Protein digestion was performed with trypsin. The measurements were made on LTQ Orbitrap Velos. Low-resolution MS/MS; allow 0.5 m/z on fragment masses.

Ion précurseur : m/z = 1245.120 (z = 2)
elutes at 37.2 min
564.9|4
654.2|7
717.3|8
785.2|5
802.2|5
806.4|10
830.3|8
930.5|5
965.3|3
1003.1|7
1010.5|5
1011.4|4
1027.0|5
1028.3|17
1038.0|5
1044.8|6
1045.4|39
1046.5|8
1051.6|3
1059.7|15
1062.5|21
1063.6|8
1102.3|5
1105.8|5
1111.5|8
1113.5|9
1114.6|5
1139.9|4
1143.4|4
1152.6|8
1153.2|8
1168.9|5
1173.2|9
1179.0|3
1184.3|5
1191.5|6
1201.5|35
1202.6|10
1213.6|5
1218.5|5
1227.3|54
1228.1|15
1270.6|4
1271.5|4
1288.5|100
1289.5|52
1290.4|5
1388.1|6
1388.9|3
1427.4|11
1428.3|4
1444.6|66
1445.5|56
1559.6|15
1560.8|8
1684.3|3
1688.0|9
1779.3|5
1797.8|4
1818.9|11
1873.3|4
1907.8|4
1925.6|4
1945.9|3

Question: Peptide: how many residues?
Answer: It contains 24 residues.

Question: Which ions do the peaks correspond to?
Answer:
* 806.4 = y7
* 1062.5 = y10
* 1191.5 = y11
* 1288.5 = y12
* 1444.6 = y14
* 1559.6 = y15
* 1688.0 = y16
* 1818.9 = y17
* 1003.1 = y19^2
* 1059.7 = y20^2
* 1152.6 = y22^2
* 802.2 = b8
* 930.5 = b9
* 1045.4 = b10
* 1102.3 = b11
* 1201.5 = b12
* 1427.4 = b14
* 654.2 = b7-17
* 785.2 = b8-17
* 1028.3 = b10-17
* 1907.8 = b19-17
* 1046.5 = b10 13C
* 1063.6 = y10 13C
* 1202.6 = b12 13C
* 1289.5 = y12 13C
* 1428.3 = b14 13C
* 1445.5 = y14 13C
* 1560.8 = y15 13C

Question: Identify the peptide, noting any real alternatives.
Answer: {"NAGEIGEMKDGVPEGAQLQGPVHR": "confident, 99%"}

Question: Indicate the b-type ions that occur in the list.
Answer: b8, b9, b10, b11, b12 and b14.